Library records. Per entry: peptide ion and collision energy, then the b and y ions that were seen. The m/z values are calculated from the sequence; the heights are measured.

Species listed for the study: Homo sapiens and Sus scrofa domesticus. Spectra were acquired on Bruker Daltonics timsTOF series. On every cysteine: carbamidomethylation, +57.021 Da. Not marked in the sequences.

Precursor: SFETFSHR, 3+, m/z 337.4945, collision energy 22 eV
(235.108 40) [b2]
(312.178 42) [y2]
(399.210 100) [y3]
(546.278 100) [y4]
(647.326 48) [y5]
(776.369 61) [y6]

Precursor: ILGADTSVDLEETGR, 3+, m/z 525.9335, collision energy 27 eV
(284.197 41) [b3]
(333.188 46) [y3]
(462.231 76) [y4]
(470.261 49) [b5]
(571.309 17) [b6]
(591.273 100) [y5]
(658.341 40) [b7]
(704.357 29) [y6]
(757.409 32) [b8]
(819.384 100) [y7]
(872.436 30) [b9]
(918.453 27) [y8]
(1106.532 41) [y10]

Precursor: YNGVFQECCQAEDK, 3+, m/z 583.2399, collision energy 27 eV
(262.140 22) [y2]
(278.114 28) [b2]
(335.135 57) [b3]
(375.658 31) [y6^2+]
(391.182 66) [y3]
(434.203 46) [b4]
(455.673 29) [y7^2+]
(462.219 78) [y4]
(520.195 22) [y8^2+]
(581.272 18) [b5]
(584.224 31) [y9^2+]
(590.278 46) [y5]
(657.758 29) [y10^2+]
(709.330 31) [b6]
(735.803 21) [y12^2+]
(750.309 38) [y6]
(792.825 24) [y13^2+]
(838.373 17) [b7]
(910.339 100) [y7]
(998.404 6) [b8]
(1039.382 33) [y8]
(1286.493 3) [b10]
(1314.509 13) [y10]

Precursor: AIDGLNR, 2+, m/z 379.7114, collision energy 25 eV
(289.162 23) [y2]
(300.155 23) [b3]
(357.177 21) [b4]
(402.246 10) [y3]
(459.267 68) [y4]
(574.294 100) [y5]
(687.378 29) [y6]

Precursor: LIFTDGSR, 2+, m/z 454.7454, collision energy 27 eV
(319.172 70) [y3]
(434.199 52) [y4]
(535.247 100) [y5]
(590.318 53) [b5]
(682.315 83) [y6]
(795.400 20) [y7]

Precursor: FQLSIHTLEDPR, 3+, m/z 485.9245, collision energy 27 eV
(272.172 60) [y2]
(276.134 100) [b2]
(516.241 9) [y4]
(629.325 18) [y5]
(730.373 38) [y6]
(1067.548 46) [y9]

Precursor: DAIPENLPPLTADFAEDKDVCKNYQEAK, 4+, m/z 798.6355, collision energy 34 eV
(300.155 100) [b3]
(638.314 62) [y5]
(640.294 52) [b6]
(980.441 48) [y16^2+]
(1015.960 73) [y17^2+]
(1040.483 82) [y8]
(1156.541 93) [b21^2+]
(1220.078 69) [y21^2+]
(1220.589 63) [b22^2+]
(1333.642 44) [y23^2+]

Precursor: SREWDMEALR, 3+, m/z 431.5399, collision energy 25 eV
(337.648 28) [b5^2+]
(359.240 22) [y3]
(373.183 29) [b3]
(488.283 100) [y4]
(559.262 24) [b4]
(619.323 36) [y5]
(674.289 72) [b5]
(734.350 30) [y6]
(805.330 34) [b6]
(934.372 27) [b7]

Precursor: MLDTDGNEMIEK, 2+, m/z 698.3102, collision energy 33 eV
(245.132 62) [b2]
(389.239 78) [y3]
(461.206 68) [b4]
(520.280 100) [y4]
(576.233 37) [b5]
(763.365 53) [y6]
(820.387 49) [y7]
(935.414 18) [y8]
(1151.489 38) [y10]
(1264.573 24) [y11]

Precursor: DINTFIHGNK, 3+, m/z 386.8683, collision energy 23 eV
(261.156 6) [y2]
(284.664 68) [y5^2+]
(318.177 57) [y3]
(408.722 56) [y7^2+]
(455.236 100) [y4]
(465.743 53) [y8^2+]
(522.285 51) [y9^2+]
(568.320 70) [y5]
(715.389 95) [y6]
(816.436 25) [y7]
(930.479 47) [y8]

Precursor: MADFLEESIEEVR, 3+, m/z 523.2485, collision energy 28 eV
(274.187 40) [y2]
(318.112 54) [b3]
(323.182 81) [y5^2+]
(403.230 50) [y3]
(465.180 59) [b4]
(532.273 100) [y4]
(552.283 54) [y9^2+]
(578.264 56) [b5]
(645.357 18) [y5]
(707.307 16) [b6]
(732.389 25) [y6]
(836.349 33) [b7]
(861.431 45) [y7]